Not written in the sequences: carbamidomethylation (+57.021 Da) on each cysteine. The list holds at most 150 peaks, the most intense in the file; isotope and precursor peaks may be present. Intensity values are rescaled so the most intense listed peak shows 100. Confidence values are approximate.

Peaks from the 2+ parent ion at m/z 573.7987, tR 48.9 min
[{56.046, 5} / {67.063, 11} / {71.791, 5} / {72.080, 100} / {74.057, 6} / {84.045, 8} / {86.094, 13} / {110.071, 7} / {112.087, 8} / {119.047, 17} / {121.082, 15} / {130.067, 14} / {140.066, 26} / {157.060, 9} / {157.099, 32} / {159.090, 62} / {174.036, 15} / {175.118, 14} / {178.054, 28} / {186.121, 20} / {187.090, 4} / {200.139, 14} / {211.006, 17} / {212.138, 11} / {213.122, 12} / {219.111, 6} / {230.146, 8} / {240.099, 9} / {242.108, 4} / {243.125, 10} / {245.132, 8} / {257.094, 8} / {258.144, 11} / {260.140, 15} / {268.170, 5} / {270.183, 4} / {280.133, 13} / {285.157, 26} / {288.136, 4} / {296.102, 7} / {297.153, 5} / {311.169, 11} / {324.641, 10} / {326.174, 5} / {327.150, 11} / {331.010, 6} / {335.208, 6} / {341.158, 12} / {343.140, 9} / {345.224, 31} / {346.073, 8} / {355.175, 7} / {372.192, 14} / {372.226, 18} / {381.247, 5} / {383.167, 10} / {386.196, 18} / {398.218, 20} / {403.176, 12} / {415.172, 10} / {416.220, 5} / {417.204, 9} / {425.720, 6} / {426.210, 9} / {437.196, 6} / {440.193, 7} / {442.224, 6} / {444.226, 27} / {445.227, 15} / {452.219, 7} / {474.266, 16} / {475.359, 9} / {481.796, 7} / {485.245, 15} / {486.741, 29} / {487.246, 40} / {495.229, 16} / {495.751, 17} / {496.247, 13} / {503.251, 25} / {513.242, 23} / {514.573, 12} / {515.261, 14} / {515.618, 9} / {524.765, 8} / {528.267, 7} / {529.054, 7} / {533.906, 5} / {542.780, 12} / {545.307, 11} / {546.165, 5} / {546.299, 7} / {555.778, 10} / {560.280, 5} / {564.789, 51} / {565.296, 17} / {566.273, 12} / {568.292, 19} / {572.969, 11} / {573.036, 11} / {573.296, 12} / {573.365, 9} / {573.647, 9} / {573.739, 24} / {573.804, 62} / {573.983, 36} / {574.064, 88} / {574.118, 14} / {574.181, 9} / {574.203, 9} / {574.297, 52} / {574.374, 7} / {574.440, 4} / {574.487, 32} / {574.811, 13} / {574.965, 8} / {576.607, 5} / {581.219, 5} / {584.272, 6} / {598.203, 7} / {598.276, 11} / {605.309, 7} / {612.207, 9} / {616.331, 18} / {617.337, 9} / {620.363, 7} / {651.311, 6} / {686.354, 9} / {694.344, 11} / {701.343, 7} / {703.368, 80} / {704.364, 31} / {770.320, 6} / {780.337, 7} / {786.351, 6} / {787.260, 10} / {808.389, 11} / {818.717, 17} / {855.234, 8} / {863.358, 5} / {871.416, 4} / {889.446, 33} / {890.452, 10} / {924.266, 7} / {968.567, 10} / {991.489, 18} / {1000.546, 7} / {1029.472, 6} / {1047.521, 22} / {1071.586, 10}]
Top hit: VGTWSAAEGLR
Posterior probability: 99%
Molecular formula: C50H79N15O16; Theoretical neutral mass: 1145.5829 Da; Share of listed intensity explained: 35%; Cleavages seen: 9 of 10; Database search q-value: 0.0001; Protein: Endoglucanase (celM, I3R887); Neutral mass: 1145.583 Da
Fragment assignments: 175.12 is y1 | 345.22 is y3 | 474.27 is y4 | 545.31 is y5 | 616.33 is y6 | 703.37 is y7 | 889.45 is y8 | 495.75 is y9++ | 1047.52 is y10 | 157.10 is b2 | 258.14 is b3 | 444.23 is b4 | 528.27 is y5-NH3 | 686.35 is y7-NH3 | 486.74 is y9-H2O++ | 487.25 is y9-NH3++ | 515.26 is y10-H2O++ | 426.21 is b4-H2O | 513.24 is b5-H2O | 584.27 is b6-H2O | 230.15 is a3 | 564.79 is precursor-H2O++ | 260.14 is TW-CO internal | 288.14 is TW internal | 72.08 is Imm-V | 84.05 is Imm-E-H2O | 86.09 is Imm-L/I | 112.09 is Imm-R-NH3 | 159.09 is Imm-W | 445.23 is b4 M+1 | 565.30 is precursor-H2O++ M+1 | 617.34 is y6 M+1 | 890.45 is y8 M+1

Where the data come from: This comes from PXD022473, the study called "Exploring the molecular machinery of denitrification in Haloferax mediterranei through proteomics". Material from Haloferax mediterranei ATCC 33500 was analysed. Conditions of this sample: strain: R-4 (ATCC 33500); material: membrane fraction (detergent micelles); genotype: wild type; treatment: anaerobic with 50 mM nitrate (denitrifying); time: 6 days anaerobic incubation; medium: 20% salt water with 0.5% yeast extract; extract: Triton X-100 solubilised membrane proteins; method: reversed-phase peptide LC, positive ESI QTOF, Auto MS/MS. Protein digestion was performed with trypsin. The peptide ions were fragmented by CID.